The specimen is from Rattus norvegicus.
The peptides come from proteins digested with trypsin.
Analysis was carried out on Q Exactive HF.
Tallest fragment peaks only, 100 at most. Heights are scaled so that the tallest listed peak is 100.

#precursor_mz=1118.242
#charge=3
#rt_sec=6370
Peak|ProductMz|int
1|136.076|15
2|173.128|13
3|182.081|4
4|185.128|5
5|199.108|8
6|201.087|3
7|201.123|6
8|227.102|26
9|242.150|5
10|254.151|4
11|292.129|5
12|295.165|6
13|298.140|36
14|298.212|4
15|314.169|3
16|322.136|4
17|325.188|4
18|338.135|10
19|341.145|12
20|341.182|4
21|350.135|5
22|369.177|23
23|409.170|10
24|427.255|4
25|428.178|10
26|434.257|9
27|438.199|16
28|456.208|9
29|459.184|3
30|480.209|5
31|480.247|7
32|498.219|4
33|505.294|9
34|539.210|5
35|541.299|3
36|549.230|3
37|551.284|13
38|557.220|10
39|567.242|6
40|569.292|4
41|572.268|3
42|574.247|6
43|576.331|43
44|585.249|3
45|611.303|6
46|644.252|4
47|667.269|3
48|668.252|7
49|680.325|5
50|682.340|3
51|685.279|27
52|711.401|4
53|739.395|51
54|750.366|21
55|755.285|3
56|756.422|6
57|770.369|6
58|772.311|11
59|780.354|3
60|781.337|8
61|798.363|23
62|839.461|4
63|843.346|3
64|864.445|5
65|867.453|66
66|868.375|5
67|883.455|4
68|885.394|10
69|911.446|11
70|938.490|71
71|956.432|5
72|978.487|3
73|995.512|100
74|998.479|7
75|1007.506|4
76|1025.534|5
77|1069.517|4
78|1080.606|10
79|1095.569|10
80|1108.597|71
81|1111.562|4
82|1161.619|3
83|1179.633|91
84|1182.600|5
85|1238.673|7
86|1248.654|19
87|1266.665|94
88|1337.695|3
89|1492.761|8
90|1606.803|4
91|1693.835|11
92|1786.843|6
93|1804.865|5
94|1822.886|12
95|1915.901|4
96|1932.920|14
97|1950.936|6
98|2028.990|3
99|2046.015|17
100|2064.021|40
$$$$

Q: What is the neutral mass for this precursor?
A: 3351.704 Da, the result of (m/z minus 1.00728) times 3.

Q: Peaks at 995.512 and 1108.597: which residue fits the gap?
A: Delta = 113.085; match: leucine or isoleucine (L/I) (residue mass 113.084).

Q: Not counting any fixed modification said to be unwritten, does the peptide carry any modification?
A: Yes. Reportable: a TMTpro tag on the N-terminus.

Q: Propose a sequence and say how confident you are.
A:
- [+304.2071]-EAAYQAGLASPENSEQLIIALEPEAASIY: very high

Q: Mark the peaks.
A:
ion	m/z
b7+	995.51
b10+	1266.67
b9+	1179.63
b6+	938.49
b8+	1108.60
b5+	867.45
b4+	739.40
b3+	576.33
b17+	2064.02
internal-PEA	298.14
internal-PENSEQ	685.28
internal-PE	227.10
internal-PEAA	369.18
y7+	750.37
b10-H2O+	1248.65
b17-H2O+	2046.02
imm. Y	136.08
b16-H2O+	1932.92
internal-SI-CO	173.13
internal-PEN	341.15
b15+	1822.89
b14+	1693.84
internal-PENSE	557.22
internal-SPEN	428.18
a8+	1080.61
b2+	505.29
internal-PEAAS	456.21
b1+	434.26
b12+	1492.76
internal-PE-CO	199.11
a10+	1238.67
y2+	295.17
internal-SI	201.12
b16+	1950.94
b15-H2O+	1804.87
internal-YQ	292.13
internal-QL	242.15
internal-LA	185.13
b13+	1606.80
internal-PEAASI	569.29
a5+	839.46
a4+	711.40
internal-IALE	427.26
internal-IIA	298.21
y1+	182.08
b9-H2O+	1161.62
internal-NSEQ	459.18
b7-NH3+	978.49
internal-EA	201.09
internal-ALE	314.17

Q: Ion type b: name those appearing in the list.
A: b1, b2, b3, b4, b5, b6, b7, b8, b9, b10, b12, b13, b14, b15, b16 and b17.

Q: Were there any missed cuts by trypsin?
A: It has none.

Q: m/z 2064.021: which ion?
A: Ion: b17+. m/z: 2064.021. Corresponds to the first 17 residues (EAAYQAGLASPENSEQL), charge 1+.